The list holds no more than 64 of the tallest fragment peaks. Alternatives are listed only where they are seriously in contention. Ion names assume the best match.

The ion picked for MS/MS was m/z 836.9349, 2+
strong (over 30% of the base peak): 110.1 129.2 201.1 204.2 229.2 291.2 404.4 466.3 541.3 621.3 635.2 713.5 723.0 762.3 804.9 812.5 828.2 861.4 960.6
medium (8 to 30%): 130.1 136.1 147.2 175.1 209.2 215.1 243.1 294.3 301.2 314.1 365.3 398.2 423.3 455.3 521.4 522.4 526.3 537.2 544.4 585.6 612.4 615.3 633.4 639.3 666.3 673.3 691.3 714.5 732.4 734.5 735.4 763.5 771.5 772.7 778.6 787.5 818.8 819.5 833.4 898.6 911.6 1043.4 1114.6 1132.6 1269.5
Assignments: [(110.1, "immonium H"), (129.2, "y(1)-H2O"), (147.2, "y(1)"), (201.1, "a(2)"), (204.2, "y(2)"), (229.2, "b(2)"), (291.2, "y(3)"), (404.4, "y(4)"), (541.3, "y(5)"), (612.4, "y(6)"), (666.3, "y(13)^2+"), (713.5, "y(7)"), (714.5, "y(7) M+1"), (723.0, "y(14)^2+"), (734.5, "a(7)"), (762.3, "b(7)"), (763.5, "b(7) M+1"), (787.5, "y(15)^2+"), (812.5, "y(8)"), (828.2, "precursor-H2O^2+"), (861.4, "b(8)"), (911.6, "y(9)"), (960.6, "b(9)"), (1114.6, "b(11)-H2O"), (1132.6, "b(11)"), (1269.5, "b(12)")]
Best hit: VELEN[Ammonia-loss]GHVVTAHISGK, 70%
Neutral mass: 1671.855 Da

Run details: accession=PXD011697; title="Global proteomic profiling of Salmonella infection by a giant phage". The sample originates from Salmonella phage SPN3US. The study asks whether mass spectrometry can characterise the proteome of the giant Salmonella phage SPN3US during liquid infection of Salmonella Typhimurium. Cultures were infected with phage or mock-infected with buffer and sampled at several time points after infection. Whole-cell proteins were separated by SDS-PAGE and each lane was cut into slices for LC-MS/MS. Sample conditions: material: cells; medium: M9CA medium with glucose. Protease used: trypsin. Analysis was carried out on Orbitrap Fusion Lumos. Low-resolution MS/MS; allow 0.5 m/z on fragment masses.